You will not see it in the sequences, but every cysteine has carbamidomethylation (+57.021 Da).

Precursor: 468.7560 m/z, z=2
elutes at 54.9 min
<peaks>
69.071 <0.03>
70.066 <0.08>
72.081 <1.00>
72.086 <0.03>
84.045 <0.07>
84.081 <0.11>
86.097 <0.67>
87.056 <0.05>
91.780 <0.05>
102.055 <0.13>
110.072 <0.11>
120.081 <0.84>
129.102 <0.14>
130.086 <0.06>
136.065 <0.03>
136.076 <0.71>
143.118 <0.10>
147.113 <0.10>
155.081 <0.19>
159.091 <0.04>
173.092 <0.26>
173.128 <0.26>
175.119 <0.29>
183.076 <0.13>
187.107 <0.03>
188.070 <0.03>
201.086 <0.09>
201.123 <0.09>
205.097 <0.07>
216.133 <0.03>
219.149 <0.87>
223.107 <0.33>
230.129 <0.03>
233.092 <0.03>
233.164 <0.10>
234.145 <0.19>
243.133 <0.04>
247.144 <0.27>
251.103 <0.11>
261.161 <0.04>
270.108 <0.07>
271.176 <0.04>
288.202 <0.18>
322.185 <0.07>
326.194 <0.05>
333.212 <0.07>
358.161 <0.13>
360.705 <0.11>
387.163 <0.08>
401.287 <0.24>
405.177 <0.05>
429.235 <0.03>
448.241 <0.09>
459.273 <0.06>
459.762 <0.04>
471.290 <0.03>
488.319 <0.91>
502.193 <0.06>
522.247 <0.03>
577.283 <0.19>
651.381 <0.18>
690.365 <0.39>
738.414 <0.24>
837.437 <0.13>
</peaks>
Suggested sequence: VFIEDVSK, 0.99
Calculated mass: 935.4964 Da; Error: +1.1 ppm; Explained intensity: 50%; Backbone bonds with an ion: 7 of 7; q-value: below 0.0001; Order not shown by the fragments: none
Fragment assignments:
<peaks>
69.071 <0.03> none
70.066 <0.08> none
72.081 <1.00> Imm-V
72.086 <0.03> none
84.045 <0.07> Imm-E-H2O
84.081 <0.11> Imm-K-NH3
86.097 <0.67> Imm-L/I
87.056 <0.05> none
91.780 <0.05> none
102.055 <0.13> Imm-E
110.072 <0.11> none
120.081 <0.84> Imm-F
129.102 <0.14> y1-H2O
130.086 <0.06> y1-NH3
136.065 <0.03> none
136.076 <0.71> none
143.118 <0.10> none
147.113 <0.10> y1
155.081 <0.19> none
159.091 <0.04> none
173.092 <0.26> none
173.128 <0.26> none
175.119 <0.29> none
183.076 <0.13> none
187.107 <0.03> internal VS
188.070 <0.03> none
201.086 <0.09> none
201.123 <0.09> none
205.097 <0.07> none
216.133 <0.03> y2-H2O
219.149 <0.87> a2
223.107 <0.33> none
230.129 <0.03> none
233.092 <0.03> none
233.164 <0.10> internal FI-CO
234.145 <0.19> y2
243.133 <0.04> internal IE
247.144 <0.27> b2
251.103 <0.11> none
261.161 <0.04> internal FI
270.108 <0.07> none
271.176 <0.04> none
288.202 <0.18> none
322.185 <0.07> none
326.194 <0.05> none
333.212 <0.07> y3
358.161 <0.13> internal IED
360.705 <0.11> none
387.163 <0.08> none
401.287 <0.24> none
405.177 <0.05> none
429.235 <0.03> none
448.241 <0.09> y4
459.273 <0.06> none
459.762 <0.04> none
471.290 <0.03> none
488.319 <0.91> none
502.193 <0.06> none
522.247 <0.03> none
577.283 <0.19> y5
651.381 <0.18> none
690.365 <0.39> y6
738.414 <0.24> none
837.437 <0.13> y7
</peaks>

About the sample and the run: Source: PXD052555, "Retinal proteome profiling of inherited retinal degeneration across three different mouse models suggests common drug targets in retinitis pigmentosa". Sample origin: Mus musculus. Sample details: material: retina; genotype: Pde6b rd10 homozygous; health: retinitis pigmentosa model; time: postnatal day 38; setting: dark rearing to postnatal day 28, then cyclic light rearing for 9 days; sex: female. The protein sample was treated with trypsin for digestion. Recorded with HCD fragmentation (instrument: Q Exactive).